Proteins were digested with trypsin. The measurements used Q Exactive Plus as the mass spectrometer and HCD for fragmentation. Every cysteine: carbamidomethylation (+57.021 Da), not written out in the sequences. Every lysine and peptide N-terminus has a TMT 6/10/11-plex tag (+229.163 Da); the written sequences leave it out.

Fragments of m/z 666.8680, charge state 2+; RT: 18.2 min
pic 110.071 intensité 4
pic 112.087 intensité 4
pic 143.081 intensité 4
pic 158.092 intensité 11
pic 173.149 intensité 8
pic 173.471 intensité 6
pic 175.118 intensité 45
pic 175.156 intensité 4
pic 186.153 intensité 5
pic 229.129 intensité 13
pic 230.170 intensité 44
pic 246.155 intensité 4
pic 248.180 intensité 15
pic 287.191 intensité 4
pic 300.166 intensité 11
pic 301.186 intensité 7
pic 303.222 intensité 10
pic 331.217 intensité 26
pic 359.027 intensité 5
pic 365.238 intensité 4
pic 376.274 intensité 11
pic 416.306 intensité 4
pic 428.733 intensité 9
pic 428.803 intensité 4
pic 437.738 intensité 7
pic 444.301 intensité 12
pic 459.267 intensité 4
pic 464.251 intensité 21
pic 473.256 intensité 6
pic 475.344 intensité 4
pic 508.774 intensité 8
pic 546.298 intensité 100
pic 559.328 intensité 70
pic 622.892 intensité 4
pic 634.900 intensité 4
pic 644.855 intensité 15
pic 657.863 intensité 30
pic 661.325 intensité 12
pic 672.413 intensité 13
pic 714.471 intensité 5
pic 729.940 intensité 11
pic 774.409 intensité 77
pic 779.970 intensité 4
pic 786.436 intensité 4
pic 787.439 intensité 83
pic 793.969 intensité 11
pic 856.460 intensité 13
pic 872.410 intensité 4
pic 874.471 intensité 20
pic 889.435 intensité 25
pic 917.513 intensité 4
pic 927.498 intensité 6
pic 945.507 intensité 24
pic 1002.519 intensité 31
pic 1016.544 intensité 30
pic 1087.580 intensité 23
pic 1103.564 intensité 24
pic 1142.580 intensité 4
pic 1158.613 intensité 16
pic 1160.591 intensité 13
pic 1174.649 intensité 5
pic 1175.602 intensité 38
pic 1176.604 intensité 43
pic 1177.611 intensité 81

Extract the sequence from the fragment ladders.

The precursor, m/z 666.8680 with charge state 2+, has neutral mass 1331.721 Da.

y series, C-terminal end first, starting from the mass of water plus a proton (19.018):
y1 175.118: +156.100 = R
y2 246.155: +71.037 = A
y? 459.267: +213.112 = a gap, perhaps G + R, or N + V
y? 546.298: +87.031 = S
y? 661.325: +115.027 = D
y? 774.409: +113.084 = L/I
y? 889.435: +115.026 = D
y? 1002.519: +113.084 = L/I
Gap from the last y ion to MH+: 330.21 = T with the terminal +229.16

b ions in order from the N-terminus, measured from a proton (1.007):
b1 331.217: +330.210 = T with the terminal +229.16
b2 444.301: +113.084 = L/I
b3 559.328: +115.027 = D
b4 672.413: +113.085 = L/I
b5 787.439: +115.026 = D
b6 874.471: +87.032 = S
b7 945.507: +71.036 = A
b8 1016.544: +71.037 = A
b9 1087.580: +71.036 = A
b10 1158.613: +71.033 = A
End of the b ladder to MH+ - H2O: 156.11 = R

matched_peptide = TLDLDSAAAAR; calculated_mass = 1331.725 Da. These steps cannot tell L from I.

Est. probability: 99%
Explained peaks: imm. R-NH3 = 112.087, int. AA = 143.081, y1-NH3 = 158.092, y1 = 175.118, y2-NH3 = 229.129, cleaved tag = 230.170, y2 = 246.155, y3-NH3 = 300.166, a1 = 303.222, b1 = 331.217, a2 = 416.306, b2 = 444.301, y5 = 459.267, y6 = 546.298, b3 = 559.328, p-H2O++ = 657.863, y7 = 661.325, b4 = 672.413, y8 = 774.409, b5 = 787.439, b6-H2O = 856.460, y9-NH3 = 872.410, b6 = 874.471, y9 = 889.435, a7 = 917.513, b7-H2O = 927.498, b7 = 945.507, y10 = 1002.519, b8 = 1016.544, b9 = 1087.580, b10 = 1158.613